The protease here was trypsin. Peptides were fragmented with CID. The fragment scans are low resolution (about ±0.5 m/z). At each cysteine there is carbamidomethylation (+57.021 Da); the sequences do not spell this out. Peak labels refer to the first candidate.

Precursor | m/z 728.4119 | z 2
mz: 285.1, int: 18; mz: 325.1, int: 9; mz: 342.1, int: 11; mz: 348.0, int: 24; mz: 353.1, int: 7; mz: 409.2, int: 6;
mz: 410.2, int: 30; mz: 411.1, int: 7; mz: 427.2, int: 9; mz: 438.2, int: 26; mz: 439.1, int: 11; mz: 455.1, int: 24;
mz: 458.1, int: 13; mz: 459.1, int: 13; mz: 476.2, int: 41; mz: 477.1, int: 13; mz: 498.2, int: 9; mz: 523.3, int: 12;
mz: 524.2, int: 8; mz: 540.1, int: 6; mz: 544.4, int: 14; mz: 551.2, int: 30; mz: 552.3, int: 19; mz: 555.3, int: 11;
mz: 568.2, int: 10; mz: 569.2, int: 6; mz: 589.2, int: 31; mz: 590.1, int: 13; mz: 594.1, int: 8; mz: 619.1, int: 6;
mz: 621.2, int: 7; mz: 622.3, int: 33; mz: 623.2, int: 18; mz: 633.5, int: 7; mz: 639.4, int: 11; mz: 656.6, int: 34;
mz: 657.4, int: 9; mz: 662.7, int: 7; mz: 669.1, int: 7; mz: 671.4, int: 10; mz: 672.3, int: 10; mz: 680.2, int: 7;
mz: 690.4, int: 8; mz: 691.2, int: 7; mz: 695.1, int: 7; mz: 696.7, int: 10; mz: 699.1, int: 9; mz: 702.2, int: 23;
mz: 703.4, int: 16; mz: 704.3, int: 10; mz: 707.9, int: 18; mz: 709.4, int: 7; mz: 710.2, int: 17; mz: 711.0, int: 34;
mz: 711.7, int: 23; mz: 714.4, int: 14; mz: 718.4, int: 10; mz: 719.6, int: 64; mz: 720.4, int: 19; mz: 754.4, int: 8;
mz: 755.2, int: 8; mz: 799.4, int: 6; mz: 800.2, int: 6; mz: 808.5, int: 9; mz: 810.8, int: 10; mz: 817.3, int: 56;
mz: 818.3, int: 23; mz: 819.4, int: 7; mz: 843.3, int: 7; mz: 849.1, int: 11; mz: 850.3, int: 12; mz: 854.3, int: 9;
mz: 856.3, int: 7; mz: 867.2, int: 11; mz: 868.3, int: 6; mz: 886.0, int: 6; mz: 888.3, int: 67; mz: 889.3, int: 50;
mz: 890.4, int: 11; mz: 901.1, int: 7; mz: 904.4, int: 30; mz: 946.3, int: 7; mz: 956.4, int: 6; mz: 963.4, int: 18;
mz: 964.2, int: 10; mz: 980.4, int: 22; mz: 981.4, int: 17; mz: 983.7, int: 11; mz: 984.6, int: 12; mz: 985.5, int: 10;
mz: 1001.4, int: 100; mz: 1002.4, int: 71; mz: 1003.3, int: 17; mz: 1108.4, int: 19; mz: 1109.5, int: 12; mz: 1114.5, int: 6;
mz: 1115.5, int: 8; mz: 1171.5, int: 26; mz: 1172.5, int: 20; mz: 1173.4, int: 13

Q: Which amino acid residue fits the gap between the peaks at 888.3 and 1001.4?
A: The residue matching the gap of 113.1 is leucine or isoleucine (L/I), residue mass 113.1.

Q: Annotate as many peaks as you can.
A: 348.0 is y3, 476.2 is y4, 589.2 is y5, 702.2 is y6, 817.3 is y7, 409.2 is y7²⁺, 888.3 is y8, 1001.4 is y9, 1114.5 is y10, 1171.5 is y11, 671.4 is y13²⁺, 285.1 is b3, 342.1 is b4, 455.1 is b5, 568.2 is b6, 639.4 is b7, 754.4 is b8, 980.4 is b10, 1108.4 is b11, 458.1 is y4-H2O, 459.1 is y4-NH3, 800.2 is y7-NH3, 325.1 is b4-NH3, 551.2 is b6-NH3, 621.2 is b7-H2O, 850.3 is b9-NH3, 963.4 is b10-NH3, 427.2 is a5, 719.6 is precursor-H2O²⁺, 477.1 is y4 M+1, 590.1 is y5 M+1, 818.3 is y7 M+1, 964.2 is b10-NH3 M+1, 981.4 is b10 M+1, 1002.4 is y9 M+1, 1109.5 is b11 M+1, 1172.5 is y11 M+1

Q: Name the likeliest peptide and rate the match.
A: NGLGILADILQNSK - 99%